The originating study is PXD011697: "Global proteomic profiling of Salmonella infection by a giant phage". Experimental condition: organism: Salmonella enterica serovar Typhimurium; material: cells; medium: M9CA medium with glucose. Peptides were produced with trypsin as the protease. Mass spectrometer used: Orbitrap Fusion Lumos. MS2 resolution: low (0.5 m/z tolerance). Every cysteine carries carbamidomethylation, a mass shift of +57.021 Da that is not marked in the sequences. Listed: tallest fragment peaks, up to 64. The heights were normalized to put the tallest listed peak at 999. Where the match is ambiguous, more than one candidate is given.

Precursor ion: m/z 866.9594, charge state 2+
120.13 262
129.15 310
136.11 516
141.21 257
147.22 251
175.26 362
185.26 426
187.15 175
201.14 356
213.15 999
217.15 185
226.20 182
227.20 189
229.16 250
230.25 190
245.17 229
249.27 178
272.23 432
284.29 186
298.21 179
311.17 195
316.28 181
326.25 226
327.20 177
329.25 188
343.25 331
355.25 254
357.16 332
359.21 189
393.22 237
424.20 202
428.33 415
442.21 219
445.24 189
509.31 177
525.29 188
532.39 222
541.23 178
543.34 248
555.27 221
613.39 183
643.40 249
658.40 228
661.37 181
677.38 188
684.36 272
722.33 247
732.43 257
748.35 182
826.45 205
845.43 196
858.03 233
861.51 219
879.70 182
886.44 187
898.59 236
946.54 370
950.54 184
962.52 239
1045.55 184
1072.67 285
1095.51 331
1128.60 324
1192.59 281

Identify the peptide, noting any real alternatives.
1) VEQALM[Oxidation]VTIAGVAAGMR: 98%

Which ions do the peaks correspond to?
| m/z | ion |
|---|---|
| 428.33 | b4 |
| 946.54 | y10 |
| 175.26 | y1 |
| 201.14 | a2 |
| 357.16 | b3 |
| 1072.67 | b10 |
| 1192.59 | y12 |
| 732.43 | y8 |
| 229.16 | b2 |
| 643.40 | y7-H2O |
| 858.03 | precursor-H2O^2 |
| 845.43 | y9 |
| 329.25 | a3 |
| 1045.55 | y11 |
| 661.37 | y7 |
| 541.23 | b5 |

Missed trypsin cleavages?
No missed cleavages.

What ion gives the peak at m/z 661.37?
The signal at m/z 661.37 is annotated y7: the last 7 residues (GVAAGMR), charge 1+.

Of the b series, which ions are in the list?
b2, b3, b4, b5 and b10.